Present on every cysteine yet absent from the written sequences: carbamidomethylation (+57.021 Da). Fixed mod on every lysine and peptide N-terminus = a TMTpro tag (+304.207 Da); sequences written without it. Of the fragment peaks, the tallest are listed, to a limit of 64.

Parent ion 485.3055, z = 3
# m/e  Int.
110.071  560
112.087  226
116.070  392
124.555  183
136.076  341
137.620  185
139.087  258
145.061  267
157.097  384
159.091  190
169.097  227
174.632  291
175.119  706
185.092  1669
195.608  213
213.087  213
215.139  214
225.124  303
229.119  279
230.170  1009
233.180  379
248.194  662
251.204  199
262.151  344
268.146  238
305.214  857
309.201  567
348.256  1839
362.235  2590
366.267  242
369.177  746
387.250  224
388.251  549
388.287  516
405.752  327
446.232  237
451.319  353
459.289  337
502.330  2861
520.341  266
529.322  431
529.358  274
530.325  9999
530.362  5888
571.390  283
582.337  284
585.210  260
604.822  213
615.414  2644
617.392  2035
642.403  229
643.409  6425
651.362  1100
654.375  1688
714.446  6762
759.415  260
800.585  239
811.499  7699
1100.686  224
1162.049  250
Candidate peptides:
1. GPALPPKS[Dehydrated]P, very likely
Modified residues: dehydration on S8; Elemental formula: C56[13C]14H114N12[15N]4O16; Calculated monoisotopic mass: 1452.8950 Da; Mass error: -0.2 ppm; Share of listed intensity explained: 73%; Neutral mass: 1452.895 Da; Order not shown by the fragments: none
Matched peaks: 116.070 (y1), 169.097 (int(PA)), 185.092 (y2), 305.214 (cleaved tag), 309.201 (y3++), 362.235 (b1), 459.289 (b2), 502.330 (a3), 530.325 (b3), 530.362 (int(PK)), 615.414 (a4), 617.392 (y3), 643.409 (b4), 714.446 (y4), 811.499 (y5)

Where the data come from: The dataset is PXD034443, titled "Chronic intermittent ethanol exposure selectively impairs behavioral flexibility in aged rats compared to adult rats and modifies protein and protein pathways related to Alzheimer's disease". In terms of species, the sample is from Rattus norvegicus. Recorded for this sample: material: hippocampus; time: aged (70 weeks old at start); extract: phosphopeptide enrichment; tmt mix: ethanol gavage and water gavage rats; fraction: 4. Proteolysis: trypsin. The peptides were measured on Q Exactive HF.